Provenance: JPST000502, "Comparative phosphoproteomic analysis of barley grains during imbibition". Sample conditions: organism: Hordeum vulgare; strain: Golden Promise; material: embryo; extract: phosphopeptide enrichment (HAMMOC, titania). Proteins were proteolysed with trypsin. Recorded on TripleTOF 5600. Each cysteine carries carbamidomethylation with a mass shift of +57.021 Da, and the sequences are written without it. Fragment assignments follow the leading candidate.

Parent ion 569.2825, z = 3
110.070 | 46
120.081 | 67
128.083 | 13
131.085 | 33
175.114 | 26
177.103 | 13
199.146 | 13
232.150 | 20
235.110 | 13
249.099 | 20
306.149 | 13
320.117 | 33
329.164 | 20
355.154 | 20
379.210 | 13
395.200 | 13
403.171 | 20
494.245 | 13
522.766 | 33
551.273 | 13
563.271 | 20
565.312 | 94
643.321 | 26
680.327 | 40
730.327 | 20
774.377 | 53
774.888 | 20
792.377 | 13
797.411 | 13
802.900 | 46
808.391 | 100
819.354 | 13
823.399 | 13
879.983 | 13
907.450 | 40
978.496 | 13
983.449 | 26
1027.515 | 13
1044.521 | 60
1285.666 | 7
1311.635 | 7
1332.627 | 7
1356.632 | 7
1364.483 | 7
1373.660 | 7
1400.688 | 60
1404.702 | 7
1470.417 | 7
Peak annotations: y3 +YGR = 395.200; y5 +GL = 565.312; y6 +D = 680.327; y7 +Q = 808.391; y8 +V = 907.450; y9 +H = 1044.521; y9++ = 522.766; y11 +LQ = 1285.666; y12 +D = 1400.688; y13++ +F = 774.377; y14++ +G = 802.900; b3 +TGF = 306.149; b12 = 1311.635; y9-NH3 = 1027.515; precursor-H2O+++ = 563.271; LQH internal = 379.210; imm H = 110.070; imm F = 120.081
Peptide matches:
1. TGFDLQHVQDGLYGR | 99%
Molecular formula: C75H112N22O24
Precursor error: +2.2 ppm
Explained intensity: 60%
Bonds covered: 10 of 14
Neutral mass: 1704.826 Da
Residues whose order the peaks leave open: L5-Q6, G11-L12, Y13-R15